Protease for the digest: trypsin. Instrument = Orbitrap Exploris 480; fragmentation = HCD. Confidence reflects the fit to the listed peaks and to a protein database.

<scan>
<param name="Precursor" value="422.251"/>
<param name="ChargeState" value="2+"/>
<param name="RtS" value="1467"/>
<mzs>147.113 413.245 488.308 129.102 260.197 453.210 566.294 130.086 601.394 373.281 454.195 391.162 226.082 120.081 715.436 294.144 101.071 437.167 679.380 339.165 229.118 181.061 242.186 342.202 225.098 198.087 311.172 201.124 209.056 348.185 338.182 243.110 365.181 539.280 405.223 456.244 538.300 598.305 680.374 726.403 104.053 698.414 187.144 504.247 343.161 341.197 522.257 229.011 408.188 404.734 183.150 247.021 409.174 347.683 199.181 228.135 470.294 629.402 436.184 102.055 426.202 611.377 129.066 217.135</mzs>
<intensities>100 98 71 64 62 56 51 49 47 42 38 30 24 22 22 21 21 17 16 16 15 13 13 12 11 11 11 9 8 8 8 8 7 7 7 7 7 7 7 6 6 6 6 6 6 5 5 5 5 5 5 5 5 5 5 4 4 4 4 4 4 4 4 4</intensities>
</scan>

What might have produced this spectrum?
1. QNLDILK (confident)

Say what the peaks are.
147.11 → y(1)
413.25 → prec-18^2
488.31 → y(4)
129.10 → y(1)-18
260.20 → y(2)
453.21 → b(4)-18
566.29 → b(5)-18
130.09 → y(1)-17
601.39 → y(5)
373.28 → y(3)
454.20 → b(4)-17
226.08 → b(2)-17
715.44 → y(6)
101.07 → a(1)
679.38 → b(6)-18
339.17 → b(3)-17
229.12 → internal LD
242.19 → y(2)-18
342.20 → internal LDI
225.10 → b(2)-18
201.12 → internal LD-28
338.18 → b(3)-18
243.11 → b(2)
456.24 → internal NLDI
698.41 → y(6)-17
343.16 → internal NLD
228.14 → internal NL
470.29 → y(4)-18

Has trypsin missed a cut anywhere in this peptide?
No.